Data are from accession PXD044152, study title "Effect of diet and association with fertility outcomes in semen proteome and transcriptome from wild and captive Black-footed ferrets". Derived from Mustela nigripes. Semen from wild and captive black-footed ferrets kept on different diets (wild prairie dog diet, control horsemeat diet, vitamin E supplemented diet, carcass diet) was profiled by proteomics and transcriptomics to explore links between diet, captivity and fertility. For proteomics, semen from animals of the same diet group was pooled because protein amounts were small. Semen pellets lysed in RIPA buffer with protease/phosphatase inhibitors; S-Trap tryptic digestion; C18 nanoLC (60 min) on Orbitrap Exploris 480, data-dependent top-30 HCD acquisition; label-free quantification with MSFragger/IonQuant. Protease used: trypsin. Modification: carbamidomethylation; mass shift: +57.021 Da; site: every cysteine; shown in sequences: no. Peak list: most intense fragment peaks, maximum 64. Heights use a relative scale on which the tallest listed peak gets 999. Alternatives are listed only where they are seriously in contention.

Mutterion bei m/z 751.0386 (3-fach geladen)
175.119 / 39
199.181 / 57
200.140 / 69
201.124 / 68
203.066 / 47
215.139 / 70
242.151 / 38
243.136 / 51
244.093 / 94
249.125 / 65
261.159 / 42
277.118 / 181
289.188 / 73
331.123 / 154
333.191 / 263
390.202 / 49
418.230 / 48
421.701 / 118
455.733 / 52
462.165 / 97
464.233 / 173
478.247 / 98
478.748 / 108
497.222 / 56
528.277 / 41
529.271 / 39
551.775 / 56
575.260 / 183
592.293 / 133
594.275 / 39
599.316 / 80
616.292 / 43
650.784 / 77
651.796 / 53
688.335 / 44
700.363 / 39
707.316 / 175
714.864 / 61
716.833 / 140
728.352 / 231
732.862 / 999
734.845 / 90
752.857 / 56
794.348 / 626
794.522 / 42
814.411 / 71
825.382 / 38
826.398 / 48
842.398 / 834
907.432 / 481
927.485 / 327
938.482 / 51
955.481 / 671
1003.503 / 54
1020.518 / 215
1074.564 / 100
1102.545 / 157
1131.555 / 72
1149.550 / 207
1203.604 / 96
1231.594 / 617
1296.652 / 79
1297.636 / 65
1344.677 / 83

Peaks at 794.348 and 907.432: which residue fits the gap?
Peak-to-peak difference 113.084; matches leucine or isoleucine (L/I), residue mass 113.084.

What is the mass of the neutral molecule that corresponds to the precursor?
2250.094 Da [(m/z − 1.00728) × 3].

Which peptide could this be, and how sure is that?
LREEAENLFEILSDQMWK
Est. probability: 0.99

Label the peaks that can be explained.
201.124 -> internal LS | 203.066 -> internal SD | 244.093 -> internal EN | 249.125 -> internal FE-CO | 261.159 -> internal LF | 277.118 -> internal FE | 331.123 -> internal SDQ | 333.191 -> y_2 | 390.202 -> internal LFE | 421.701 -> b_7²⁺ | 462.165 -> internal SDQM | 464.233 -> y_3 | 478.247 -> b_8²⁺ | 478.748 -> b_8²⁺ M+1 | 528.277 -> b_4 | 551.775 -> b_9²⁺ | 575.260 -> y_4-NH3 | 592.293 -> y_4 | 599.316 -> b_5 | 616.292 -> b_10²⁺ | 700.363 -> a_6 | 707.316 -> y_5 | 728.352 -> b_6 | 794.348 -> y_6 | 825.382 -> b_7-NH3 | 842.398 -> b_7 | 907.432 -> y_7 | 927.485 -> a_8 | 955.481 -> b_8 | 1003.503 -> y_8-NH3 | 1020.518 -> y_8 | 1102.545 -> b_9 | 1131.555 -> y_9-H2O | 1149.550 -> y_9 | 1203.604 -> a_10 | 1231.594 -> b_10 | 1296.652 -> y_10 | 1344.677 -> b_11

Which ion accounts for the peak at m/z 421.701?
The signal at m/z 421.701 corresponds to b_7²⁺, namely the first 7 residues (LREEAEN), charge 2+.